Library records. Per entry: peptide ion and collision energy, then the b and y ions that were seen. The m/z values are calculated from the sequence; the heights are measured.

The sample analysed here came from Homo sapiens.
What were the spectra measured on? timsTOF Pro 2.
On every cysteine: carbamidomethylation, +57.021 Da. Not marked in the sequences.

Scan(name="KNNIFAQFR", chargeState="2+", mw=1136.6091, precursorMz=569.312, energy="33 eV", ions={357.188: (171, "b3"), 450.246: (400, "y3"), 470.272: (504, "b4"), 521.283: (552, "y4"), 617.341: (380, "b5"), 668.352: (999, "y5"), 781.436: (105, "y6"), 895.478: (262, "y7"), 1009.521: (528, "y8")})

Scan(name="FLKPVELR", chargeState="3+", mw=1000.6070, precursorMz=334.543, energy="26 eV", ions={288.203: (245, "y2"), 307.187: (316, "y5++"), 417.246: (298, "y3"), 486.307: (204, "b4"), 516.314: (184, "y4"), 613.367: (999, "y5"), 741.462: (130, "y6")})

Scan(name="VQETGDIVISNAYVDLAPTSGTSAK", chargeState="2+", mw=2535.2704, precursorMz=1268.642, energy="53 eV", ions={305.182: (340, "y3"), 458.225: (379, "b4"), 515.246: (464, "b5"), 550.283: (287, "y6"), 630.273: (229, "b6"), 651.331: (614, "y7"), 743.357: (405, "b7"), 748.384: (673, "y8"), 819.421: (575, "y9"), 842.425: (999, "b8"), 932.505: (327, "y10"), 955.509: (411, "b9"), 1042.542: (287, "b10"), 1047.532: (202, "y11"), 1146.600: (235, "y12"), 1156.584: (294, "b11"), 1227.622: (372, "b12"), 1309.663: (118, "y13"), 1380.701: (483, "y14"), 1489.753: (327, "b14"), 1494.743: (431, "y15")})

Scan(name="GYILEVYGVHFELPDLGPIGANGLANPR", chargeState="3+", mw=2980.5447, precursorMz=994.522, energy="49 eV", ions={221.092: (572, "b2"), 457.252: (678, "y4"), 540.301: (578, "y11++"), 568.812: (999, "y12++"), 627.357: (95, "y6"), 869.459: (266, "y9"), 982.543: (236, "y10"), 994.524: (467, "b9"), 1000.512: (45, "b18++"), 1072.566: (281, "y21++"), 1079.596: (231, "y11"), 1136.617: (341, "y12"), 1154.098: (276, "y22++")})

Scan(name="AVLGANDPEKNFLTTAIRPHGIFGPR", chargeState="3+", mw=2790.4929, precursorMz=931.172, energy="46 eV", ions={641.325: (738, "b7"), 661.378: (81, "y12++"), 711.902: (999, "y13++"), 878.467: (828, "b17++"), 880.479: (234, "y8"), 1076.095: (612, "y19++"), 1190.630: (450, "y21++"), 1254.659: (828, "y23++"), 1311.201: (531, "y24++"), 1535.880: (702, "y14"), 1571.806: (558, "b15")})

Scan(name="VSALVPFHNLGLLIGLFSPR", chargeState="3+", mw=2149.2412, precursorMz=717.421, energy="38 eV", ions={258.145: (545, "b3"), 359.204: (397, "y3"), 371.229: (645, "b4"), 470.297: (373, "b5"), 506.272: (287, "y4"), 539.806: (363, "b10++"), 619.356: (382, "y5"), 624.859: (177, "b12++"), 676.378: (860, "y6"), 718.922: (999, "y13++"), 789.462: (306, "y7"), 840.983: (401, "y15++"), 890.517: (163, "y16++"), 902.546: (526, "y8"), 947.059: (359, "y17++"), 982.578: (205, "y18++"), 1015.630: (822, "y9"), 1026.094: (229, "y19++"), 1072.651: (158, "y10"), 1135.626: (205, "b11"), 1248.710: (325, "b12"), 1299.778: (454, "y12")})

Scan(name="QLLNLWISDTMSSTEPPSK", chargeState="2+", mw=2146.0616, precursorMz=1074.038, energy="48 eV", ions={355.234: (688, "b3"), 428.250: (999, "y4"), 469.277: (669, "b4"), 557.293: (659, "y5"), 582.361: (613, "b5"), 745.373: (811, "y7"), 768.440: (207, "b6"), 832.405: (933, "y8"), 881.524: (631, "b7"), 963.445: (519, "y9"), 968.556: (556, "b8"), 1064.493: (490, "y10"), 1083.583: (613, "b9"), 1184.631: (481, "b10"), 1266.552: (368, "y12"), 1402.703: (556, "b12")})

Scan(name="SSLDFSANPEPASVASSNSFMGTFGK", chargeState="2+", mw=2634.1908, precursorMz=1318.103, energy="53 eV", ions={509.272: (411, "y5"), 550.251: (738, "b5"), 637.283: (878, "b6"), 640.312: (420, "y6"), 708.320: (654, "b7"), 822.363: (663, "b8"), 874.413: (625, "y8"), 919.416: (999, "b9"), 1048.458: (514, "b10"), 1075.488: (93, "y10"), 1303.580: (588, "b13"), 1419.657: (84, "y14")})

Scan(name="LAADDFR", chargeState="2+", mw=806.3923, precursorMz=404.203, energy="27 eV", ions={322.187: (351, "y2"), 437.214: (440, "y3"), 552.241: (253, "y4"), 623.278: (166, "y5"), 694.315: (999, "y6")})

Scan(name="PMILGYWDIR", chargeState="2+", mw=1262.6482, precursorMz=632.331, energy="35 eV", ions={229.101: (553, "b2"), 288.203: (382, "y2"), 342.185: (548, "b3"), 403.230: (225, "y3"), 455.269: (328, "b4"), 512.290: (328, "b5"), 589.309: (382, "y4"), 752.373: (504, "y5"), 809.394: (685, "y6"), 922.478: (999, "y7"), 976.460: (377, "b8"), 1035.562: (735, "y8"), 1166.603: (362, "y9")})